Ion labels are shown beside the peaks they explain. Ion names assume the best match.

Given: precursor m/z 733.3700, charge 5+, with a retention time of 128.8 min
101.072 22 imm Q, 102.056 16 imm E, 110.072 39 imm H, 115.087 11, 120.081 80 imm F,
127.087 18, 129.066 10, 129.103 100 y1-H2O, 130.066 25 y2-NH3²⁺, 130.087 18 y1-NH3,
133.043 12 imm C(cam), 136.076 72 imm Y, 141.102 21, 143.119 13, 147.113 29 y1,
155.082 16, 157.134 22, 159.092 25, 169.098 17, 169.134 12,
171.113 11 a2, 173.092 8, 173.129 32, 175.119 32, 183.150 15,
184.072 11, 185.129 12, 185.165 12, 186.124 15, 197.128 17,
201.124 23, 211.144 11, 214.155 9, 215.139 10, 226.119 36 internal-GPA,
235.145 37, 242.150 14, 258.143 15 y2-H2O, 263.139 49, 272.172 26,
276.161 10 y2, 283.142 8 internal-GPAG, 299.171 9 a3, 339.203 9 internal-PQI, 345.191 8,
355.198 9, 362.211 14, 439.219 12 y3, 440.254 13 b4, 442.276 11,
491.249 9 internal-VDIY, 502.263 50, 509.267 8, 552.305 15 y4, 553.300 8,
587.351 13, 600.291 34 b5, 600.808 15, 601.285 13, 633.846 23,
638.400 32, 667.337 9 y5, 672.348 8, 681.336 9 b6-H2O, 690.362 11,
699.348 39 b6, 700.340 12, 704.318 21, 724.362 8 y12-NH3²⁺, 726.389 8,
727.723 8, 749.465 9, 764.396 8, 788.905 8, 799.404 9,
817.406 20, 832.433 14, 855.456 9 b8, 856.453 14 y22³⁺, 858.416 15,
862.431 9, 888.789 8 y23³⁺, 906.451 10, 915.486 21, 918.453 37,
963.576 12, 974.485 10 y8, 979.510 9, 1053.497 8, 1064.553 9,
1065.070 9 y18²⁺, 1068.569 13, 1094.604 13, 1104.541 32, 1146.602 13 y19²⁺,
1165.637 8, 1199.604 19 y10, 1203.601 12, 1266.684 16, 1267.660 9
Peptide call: TPQIC[Carbamidomethyl]VVGSGPAGFYTAQ[Deamidated]HLLKHPQAHVDIYEK (70%); alternatively TPQIC[Carbamidomethyl]VVGSGPAGFYTAQHLLKHPQ[Deamidated]AHVDIYEK (15%)
The site of the modification is ambiguous.
From protein: NADPH:adrenodoxin oxidoreductase, mitochondrial (FDXR, P22570); Measured neutral mass: 3661.814 Da

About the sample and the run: The sample is from Homo sapiens. The sample: material: peripheral blood mononuclear cells; treatment: untreated control; extract: cytoplasmic proteins; method: LC-MS/MS, Q Exactive. Protein cleavage by trypsin. Fragmentation used: HCD.